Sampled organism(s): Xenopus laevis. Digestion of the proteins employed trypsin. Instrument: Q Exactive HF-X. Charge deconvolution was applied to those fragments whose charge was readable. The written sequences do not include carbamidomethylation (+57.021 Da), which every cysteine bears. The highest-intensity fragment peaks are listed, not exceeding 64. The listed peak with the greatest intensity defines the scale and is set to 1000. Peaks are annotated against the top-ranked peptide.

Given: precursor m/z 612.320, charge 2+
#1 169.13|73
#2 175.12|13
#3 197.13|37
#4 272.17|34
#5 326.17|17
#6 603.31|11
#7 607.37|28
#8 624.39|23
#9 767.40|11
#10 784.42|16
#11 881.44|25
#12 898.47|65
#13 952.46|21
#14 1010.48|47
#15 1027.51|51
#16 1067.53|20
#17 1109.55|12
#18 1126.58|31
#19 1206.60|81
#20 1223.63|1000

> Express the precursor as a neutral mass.
Computed: 1222.625 Da. Method: (m/z − 1.00728) × 2.

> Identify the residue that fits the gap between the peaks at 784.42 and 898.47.
A difference of 114.05 is observed; it matches asparagine (N), residue mass 114.04.

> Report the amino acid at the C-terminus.
Arginine, i.e. R.

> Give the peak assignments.
  1223.63 parent
  169.13 a2
  898.47 y7
  1027.51 y8
  1010.48 y8-NH3
  197.13 b2
  272.17 y2
  1126.58 y9
  607.37 y5-NH3
  881.44 y7-NH3
  624.39 y5
  952.46 b8
  326.17 b3
  784.42 y6
  175.12 y1
  1109.55 y9-NH3
  767.40 y6-NH3
  603.31 parent-H2O^2

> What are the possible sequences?
1. PVENCPVRPR (very high, 99%)

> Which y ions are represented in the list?
y1, y2, y5, y6, y7, y8 and y9.